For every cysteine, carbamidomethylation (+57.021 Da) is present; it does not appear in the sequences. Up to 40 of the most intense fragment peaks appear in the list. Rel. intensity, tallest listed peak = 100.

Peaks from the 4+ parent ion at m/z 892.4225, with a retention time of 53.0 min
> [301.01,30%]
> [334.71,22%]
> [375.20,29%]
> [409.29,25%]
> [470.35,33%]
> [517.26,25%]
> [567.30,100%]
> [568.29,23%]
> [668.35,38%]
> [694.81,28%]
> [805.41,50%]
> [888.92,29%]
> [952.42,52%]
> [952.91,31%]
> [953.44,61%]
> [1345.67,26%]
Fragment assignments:
y(5) 567.30
y(6) +T 668.35
y(7) +H 805.41
y(9)^2 +ID 517.26
y(18)^2 952.42
b(3) +FVQ 375.20
Candidates, best first:
1) FVQALQHEHLTCAKPGCGGPMDVIDHTPHSAR: 0.60

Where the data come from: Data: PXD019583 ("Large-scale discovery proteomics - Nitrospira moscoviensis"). The sample comes from Nitrospira moscoviensis. Experimental condition: run type: fraction series; strain: M-1; genome: NZ_CP011801.1; material: cells; medium: NOB mineral salts medium with nitrite; setting: membrane bioreactor, steady state; extract: soluble protein fraction, high pH reversed-phase fractionated; fraction: high pH fraction 7. Digestion: trypsin. Instrument | Q Exactive.